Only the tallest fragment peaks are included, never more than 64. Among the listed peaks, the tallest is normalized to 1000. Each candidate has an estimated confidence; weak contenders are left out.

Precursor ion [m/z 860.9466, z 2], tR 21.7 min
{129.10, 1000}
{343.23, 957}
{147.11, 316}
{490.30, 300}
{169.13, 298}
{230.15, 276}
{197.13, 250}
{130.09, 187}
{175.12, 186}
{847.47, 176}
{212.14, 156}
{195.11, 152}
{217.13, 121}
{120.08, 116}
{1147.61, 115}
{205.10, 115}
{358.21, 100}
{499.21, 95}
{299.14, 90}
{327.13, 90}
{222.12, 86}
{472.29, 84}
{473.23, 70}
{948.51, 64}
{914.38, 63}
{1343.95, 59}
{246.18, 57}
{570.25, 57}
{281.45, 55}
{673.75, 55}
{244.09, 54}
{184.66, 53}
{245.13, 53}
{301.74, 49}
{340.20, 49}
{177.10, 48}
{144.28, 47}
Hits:
  TKQDTAQTSQAAFPVK (confidence 99%)
Modifications: none; Formula: C74H121N21O26; Calculated monoisotopic mass: 1719.8792 Da; Explained intensity: 79%; Bond coverage: 10 of 15; Protein's organism: Priestia megaterium; Observed mass: 1719.879 Da; Order not shown by the fragments: T1-K2, A6-Q7, S9-A12
Peak identities: 129.10 = y1-H2O | 343.23 = y3 | 147.11 = y1 | 490.30 = y4 | 169.13 = internal PV-CO | 230.15 = b2 | 197.13 = internal PV | 130.09 = y1-NH3 | 847.47 = y8 | 212.14 = b2-H2O | 217.13 = internal FP-CO | 120.08 = immonium F | 1147.61 = y11 | 358.21 = b3 | 472.29 = y4-H2O | 473.23 = b4 | 948.51 = y9 | 246.18 = y2 | 244.09 = internal QD | 245.13 = internal FP | 340.20 = b3-H2O

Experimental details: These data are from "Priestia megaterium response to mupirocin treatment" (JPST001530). Source organism: Priestia megaterium NBRC 15308 = ATCC 14581. The sample: strain: NBRC 15308 (ATCC 14581). Proteins were proteolysed with trypsin. Run on Q Exactive.